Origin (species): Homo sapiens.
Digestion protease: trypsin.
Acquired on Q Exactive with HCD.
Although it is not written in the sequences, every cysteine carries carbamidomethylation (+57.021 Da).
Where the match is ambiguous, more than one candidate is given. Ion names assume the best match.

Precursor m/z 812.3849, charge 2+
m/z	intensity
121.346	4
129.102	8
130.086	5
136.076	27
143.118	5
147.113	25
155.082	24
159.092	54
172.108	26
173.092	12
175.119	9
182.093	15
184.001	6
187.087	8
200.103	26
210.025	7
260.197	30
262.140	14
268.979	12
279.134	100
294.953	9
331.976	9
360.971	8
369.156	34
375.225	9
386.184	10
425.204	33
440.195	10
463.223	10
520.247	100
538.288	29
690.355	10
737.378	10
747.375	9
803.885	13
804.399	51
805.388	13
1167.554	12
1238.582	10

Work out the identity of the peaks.
* 147.113 = y1 +K
* 262.140 = y2 +D
* 425.204 = y3 +Y
* 538.288 = y4 +I
* 737.378 = y6 +AQ
* 1167.554 = y10
* 1238.582 = y11 +A
* 200.103 = b2 +QA
* 386.184 = b3 +W
* 129.102 = y1-H2O
* 130.086 = y1-NH3
* 182.093 = b2-H2O
* 369.156 = b3-NH3
* 440.195 = b4-NH3
* 172.108 = a2
* 155.082 = int(AT-H2O)
* 173.092 = int(AT)
* 136.076 = immonium Y
* 159.092 = immonium W

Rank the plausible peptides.
QAWATDDVAQIYDK, probability 0.99